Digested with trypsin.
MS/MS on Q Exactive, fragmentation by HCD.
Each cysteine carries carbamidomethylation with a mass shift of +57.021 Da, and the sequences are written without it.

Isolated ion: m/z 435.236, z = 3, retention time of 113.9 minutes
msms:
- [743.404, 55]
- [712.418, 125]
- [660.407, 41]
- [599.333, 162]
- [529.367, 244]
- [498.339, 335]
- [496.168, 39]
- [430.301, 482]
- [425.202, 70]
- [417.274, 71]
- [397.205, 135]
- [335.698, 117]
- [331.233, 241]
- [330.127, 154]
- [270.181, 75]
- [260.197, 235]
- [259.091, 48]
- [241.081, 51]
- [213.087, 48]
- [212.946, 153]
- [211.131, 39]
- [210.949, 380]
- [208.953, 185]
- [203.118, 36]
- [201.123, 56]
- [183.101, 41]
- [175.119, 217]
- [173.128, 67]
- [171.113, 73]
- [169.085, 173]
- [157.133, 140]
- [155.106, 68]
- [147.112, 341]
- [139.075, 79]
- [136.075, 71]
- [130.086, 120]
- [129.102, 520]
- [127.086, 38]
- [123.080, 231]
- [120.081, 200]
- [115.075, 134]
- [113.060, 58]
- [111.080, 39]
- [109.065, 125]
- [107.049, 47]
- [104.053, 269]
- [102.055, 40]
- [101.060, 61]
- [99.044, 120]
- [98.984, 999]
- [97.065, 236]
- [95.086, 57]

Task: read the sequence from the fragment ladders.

With a charge of 3+, the precursor at m/z 435.236 amounts to 1302.686 Da as a neutral molecule.

In the y series, reading runs from the C-terminus and begins at water plus a proton (19.018):
y1 147.112: +128.094 = K
y2 260.197: +113.085 = L/I
y3 331.233: +71.036 = A
y4 430.301: +99.068 = V
y5 529.367: +99.066 = V
y6 660.407: +131.040 = M
Delta mass, final y ion to intact peptide (MH+): 643.29 = a stretch that the mass alone does not identify

For the b series, read from the N-terminus and start from a proton (1.007):
b2 259.091: +258.084 = a gap consistent with E + E
b3 330.127: +71.036 = A

Between the cleavages of b 330.127 and y 660.407, by the precursor mass: 314.17 = a gap that could be K + W

Reading, N- to C-terminus: [258.084 Da]A[314.17 Da]MVVALK (unresolved stretches are given as masses). Read L as L or I.

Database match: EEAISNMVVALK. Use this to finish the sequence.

258.084 = EE (calculated 258.085)
314.17 = ISN (calculated 314.159)
Whole peptide: calculated 1302.685 Da, measured 1302.686.

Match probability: 99%
Labelled peaks: 147.112 is y1, 260.197 is y2, 331.233 is y3, 430.301 is y4, 529.367 is y5, 660.407 is y6, 259.091 is b2, 330.127 is b3, 129.102 is y1-H2O, 130.086 is y1-NH3, 241.081 is b2-H2O, 425.202 is b4-H2O, 102.055 is a1, 270.181 is internal VVA, 104.053 is imm(M)